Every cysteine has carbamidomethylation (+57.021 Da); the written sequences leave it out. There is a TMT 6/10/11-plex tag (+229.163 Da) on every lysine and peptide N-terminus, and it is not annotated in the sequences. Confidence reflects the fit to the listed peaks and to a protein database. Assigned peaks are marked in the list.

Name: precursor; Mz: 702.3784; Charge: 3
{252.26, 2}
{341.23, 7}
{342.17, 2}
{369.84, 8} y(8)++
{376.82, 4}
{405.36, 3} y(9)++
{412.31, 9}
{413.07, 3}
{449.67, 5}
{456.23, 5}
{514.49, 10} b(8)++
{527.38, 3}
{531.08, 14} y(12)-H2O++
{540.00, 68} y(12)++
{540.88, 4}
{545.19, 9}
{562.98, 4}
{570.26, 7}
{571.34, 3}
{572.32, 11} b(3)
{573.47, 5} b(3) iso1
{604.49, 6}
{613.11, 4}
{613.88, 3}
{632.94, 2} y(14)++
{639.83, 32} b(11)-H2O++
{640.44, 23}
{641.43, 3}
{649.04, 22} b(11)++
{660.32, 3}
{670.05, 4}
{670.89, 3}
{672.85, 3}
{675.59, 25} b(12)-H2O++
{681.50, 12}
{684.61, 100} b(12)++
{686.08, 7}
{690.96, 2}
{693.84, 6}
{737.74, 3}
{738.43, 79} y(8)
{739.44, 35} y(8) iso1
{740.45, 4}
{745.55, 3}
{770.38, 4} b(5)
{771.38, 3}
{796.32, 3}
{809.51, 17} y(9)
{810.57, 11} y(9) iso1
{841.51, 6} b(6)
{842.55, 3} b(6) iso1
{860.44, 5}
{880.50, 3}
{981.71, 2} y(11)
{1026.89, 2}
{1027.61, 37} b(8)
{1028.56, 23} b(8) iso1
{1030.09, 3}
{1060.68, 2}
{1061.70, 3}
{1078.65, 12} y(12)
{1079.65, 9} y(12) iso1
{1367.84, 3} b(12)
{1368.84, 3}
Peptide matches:
  DVQPTAGEPTAAPAPAGAVR (almost certain)
Chemical formula: C88[13C]4H150N25[15N]O30 | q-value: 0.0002 | Organism: Paratrimastix pyriformis | Observed mass: 2104.113 Da | Residues whose order the peaks leave open: D1-Q3, P4-T5, G7-E8, T10-A11, P13-R20

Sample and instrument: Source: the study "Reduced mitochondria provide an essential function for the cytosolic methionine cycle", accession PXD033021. Organism of origin: Paratrimastix pyriformis. Experimental condition: material: cells; tmt channels: differential centrifugation subcellular fractions (LOPIT). Digestion enzyme: trypsin. The instrument in this experiment was Orbitrap Fusion; ions were fragmented by CID. MS2 resolution: low (0.5 m/z tolerance).